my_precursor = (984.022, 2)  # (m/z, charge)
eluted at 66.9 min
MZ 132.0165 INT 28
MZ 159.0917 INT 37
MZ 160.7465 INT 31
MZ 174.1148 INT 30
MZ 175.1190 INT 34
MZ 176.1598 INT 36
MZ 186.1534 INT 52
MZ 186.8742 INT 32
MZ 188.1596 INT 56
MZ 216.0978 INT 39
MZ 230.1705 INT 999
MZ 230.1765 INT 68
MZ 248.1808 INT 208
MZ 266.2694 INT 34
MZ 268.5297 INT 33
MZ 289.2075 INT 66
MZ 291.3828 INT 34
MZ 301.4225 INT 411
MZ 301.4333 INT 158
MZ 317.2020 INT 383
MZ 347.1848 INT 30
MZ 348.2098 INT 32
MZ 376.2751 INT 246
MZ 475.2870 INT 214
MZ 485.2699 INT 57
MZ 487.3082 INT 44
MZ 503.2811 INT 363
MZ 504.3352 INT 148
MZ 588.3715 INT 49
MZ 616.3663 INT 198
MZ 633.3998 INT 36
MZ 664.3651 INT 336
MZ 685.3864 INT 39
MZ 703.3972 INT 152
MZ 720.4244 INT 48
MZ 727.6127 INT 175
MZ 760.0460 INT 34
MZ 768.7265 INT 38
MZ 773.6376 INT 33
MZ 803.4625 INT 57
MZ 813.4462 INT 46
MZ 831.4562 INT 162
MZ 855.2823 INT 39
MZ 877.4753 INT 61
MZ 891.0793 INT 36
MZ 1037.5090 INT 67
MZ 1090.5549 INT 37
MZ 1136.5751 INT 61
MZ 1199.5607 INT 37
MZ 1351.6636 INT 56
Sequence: (+229.16)-SWLSQVC(+57.02)NVC(+57.02)QK(+229.16) [0.99]
Chemical formula: C79[13C]8H141N21[15N]2O24S2 | Calculated monoisotopic mass: 1966.0170 Da | Explained intensity: 69% | Bonds covered: 10 of 11 | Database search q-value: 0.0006 | Observed mass: 1966.029 Da | Residues the ladder does not order: N8-V9
Peaks accounted for: imm(W) (159.0917), int(SQ) (216.0978), whole tag (230.1705), a1 (289.2075), b1 (317.2020), y1 (376.2751), a2 (475.2870), b2-18 (485.2699), y2-17 (487.3082), b2 (503.2811), y2 (504.3352), a3 (588.3715), b3 (616.3663), y3 (664.3651), b4-18 (685.3864), b4 (703.3972), a5 (803.4625), b5-18 (813.4462), b5 (831.4562), y5 (877.4753), y6 (1037.5090), b7 (1090.5549), y7 (1136.5751), y9 (1351.6636)

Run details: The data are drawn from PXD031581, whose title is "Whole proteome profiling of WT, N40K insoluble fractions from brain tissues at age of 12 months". The origin of the sample is Mus musculus. Sample details: run type: fraction series; material: hippocampus; time: 12 months of age; extract: RIPA-insoluble fraction (8 M urea, 2% SDS); tmt mix: wild type and N40K transgenic; fraction: 32. Digest: trypsin. Setup: Q Exactive HF, HCD.